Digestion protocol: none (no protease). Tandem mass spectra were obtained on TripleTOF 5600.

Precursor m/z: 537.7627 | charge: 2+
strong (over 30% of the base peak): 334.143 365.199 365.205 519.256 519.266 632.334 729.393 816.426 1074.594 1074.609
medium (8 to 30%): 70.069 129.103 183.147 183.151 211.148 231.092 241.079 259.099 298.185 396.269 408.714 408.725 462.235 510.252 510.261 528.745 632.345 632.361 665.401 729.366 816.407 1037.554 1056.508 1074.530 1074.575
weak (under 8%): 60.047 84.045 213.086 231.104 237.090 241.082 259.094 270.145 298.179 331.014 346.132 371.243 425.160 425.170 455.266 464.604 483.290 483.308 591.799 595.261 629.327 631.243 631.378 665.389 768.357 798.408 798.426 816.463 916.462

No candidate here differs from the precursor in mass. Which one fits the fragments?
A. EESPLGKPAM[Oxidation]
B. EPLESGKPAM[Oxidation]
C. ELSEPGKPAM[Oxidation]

A

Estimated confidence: high
Interpreted peaks: 237.090 = y(2) | 334.143 = y(3) | 462.235 = y(4) | 519.256 = y(5) | 632.345 = y(6) | 729.393 = y(7) | 365.199 = y(7) 2+ | 816.426 = y(8) | 408.714 = y(8) 2+ | 259.094 = b(2) | 270.145 = y(3)-CH4SO | 798.426 = y(8)-H2O | 241.082 = b(2)-H2O | 425.170 = b(4)-H2O | 595.261 = b(6)-H2O | 528.745 = parent-H2O 2+ | 84.045 = imm(E-H2O)